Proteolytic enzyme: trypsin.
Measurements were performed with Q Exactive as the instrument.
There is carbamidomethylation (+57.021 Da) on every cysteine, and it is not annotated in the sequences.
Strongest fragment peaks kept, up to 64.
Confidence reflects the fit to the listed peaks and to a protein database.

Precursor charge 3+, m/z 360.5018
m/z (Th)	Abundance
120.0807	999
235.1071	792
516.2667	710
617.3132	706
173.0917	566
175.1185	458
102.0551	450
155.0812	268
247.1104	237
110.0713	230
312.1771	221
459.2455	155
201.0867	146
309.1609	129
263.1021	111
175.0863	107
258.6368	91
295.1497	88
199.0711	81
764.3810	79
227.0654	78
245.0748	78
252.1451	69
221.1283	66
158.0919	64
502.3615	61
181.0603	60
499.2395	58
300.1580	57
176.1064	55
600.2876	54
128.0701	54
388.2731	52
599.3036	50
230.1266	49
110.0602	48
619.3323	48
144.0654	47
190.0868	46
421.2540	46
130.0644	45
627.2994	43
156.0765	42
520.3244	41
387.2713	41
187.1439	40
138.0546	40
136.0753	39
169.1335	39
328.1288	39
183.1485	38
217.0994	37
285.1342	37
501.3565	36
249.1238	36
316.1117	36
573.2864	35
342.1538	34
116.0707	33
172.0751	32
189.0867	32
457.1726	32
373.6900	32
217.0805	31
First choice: AEDFTGFHR (confidence 0.99)
Monoisotopic mass: 1078.4832 Da | Bonds covered: 7 of 8 | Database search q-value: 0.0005 | Precursor neutral mass: 1078.484 Da | Order not shown by the fragments: A1-E2
Annotated peaks: imm F 120.08; internal DF-CO 235.11; y4 516.27; y5 617.31; a2 173.09; y1 175.12; imm E 102.06; imm H 110.07; y2 312.18; y3 459.25; b2 201.09; y5 2+ 309.16; internal DF 263.10; y4 2+ 258.64; y2-NH3 295.15; y6 764.38; internal ED-H2O 227.07; internal ED 245.07; internal FT-CO 221.13; y1-NH3 158.09; y4-NH3 499.24; y5-H2O 2+ 300.16; y5-NH3 600.29; y5-H2O 599.30; y3 2+ 230.13; internal FH 285.13; internal FT 249.12; b3 316.11; internal GFH 342.15; y6-H2O 2+ 373.69; internal ED-CO 217.08